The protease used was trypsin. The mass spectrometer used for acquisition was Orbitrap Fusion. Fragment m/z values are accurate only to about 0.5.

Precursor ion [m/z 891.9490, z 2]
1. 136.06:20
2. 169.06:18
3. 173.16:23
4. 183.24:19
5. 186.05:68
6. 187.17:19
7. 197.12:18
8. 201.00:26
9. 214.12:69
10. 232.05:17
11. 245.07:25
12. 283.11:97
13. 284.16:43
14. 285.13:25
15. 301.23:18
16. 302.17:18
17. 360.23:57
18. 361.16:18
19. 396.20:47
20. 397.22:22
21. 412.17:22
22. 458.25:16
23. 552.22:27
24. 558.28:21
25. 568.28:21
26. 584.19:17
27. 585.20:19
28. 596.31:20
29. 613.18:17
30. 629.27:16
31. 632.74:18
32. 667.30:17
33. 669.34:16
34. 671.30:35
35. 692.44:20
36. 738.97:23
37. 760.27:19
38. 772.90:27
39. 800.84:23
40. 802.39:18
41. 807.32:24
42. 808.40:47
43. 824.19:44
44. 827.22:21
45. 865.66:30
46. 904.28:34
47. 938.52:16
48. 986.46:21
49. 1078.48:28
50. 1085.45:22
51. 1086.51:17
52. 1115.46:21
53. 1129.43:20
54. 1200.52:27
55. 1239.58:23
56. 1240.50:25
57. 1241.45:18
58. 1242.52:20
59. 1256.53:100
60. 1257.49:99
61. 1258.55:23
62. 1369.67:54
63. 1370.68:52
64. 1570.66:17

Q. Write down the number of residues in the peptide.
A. Number of residues: 15.

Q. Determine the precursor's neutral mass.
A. 1781.883 Da. Working: subtract the proton mass 1.00728 from the m/z, then multiply by 2.

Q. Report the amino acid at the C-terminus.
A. Lysine, symbol K.

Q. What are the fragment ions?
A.
  360.23 y_3 +GRK
  938.52 y_7
  1085.45 y_8 +F
  1256.53 y_10 +GN
  629.27 y_10++
  1369.67 y_11 +L
  214.12 b_2 +NV
  301.23 b_3 +S
  584.19 b_6 +ILG
  458.25 y_4-NH3
  807.32 y_6-NH3
  1239.58 y_10-NH3
  197.12 b_2-NH3
  283.11 b_3-H2O
  396.20 b_4-H2O
  186.05 a_2
  136.06 imm Y
  361.16 y_3 M+1
  1086.51 y_8 M+1
  1257.49 y_10 M+1
  1370.68 y_11 M+1

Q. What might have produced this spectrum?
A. NVSILGNFNYWDGRK (99%)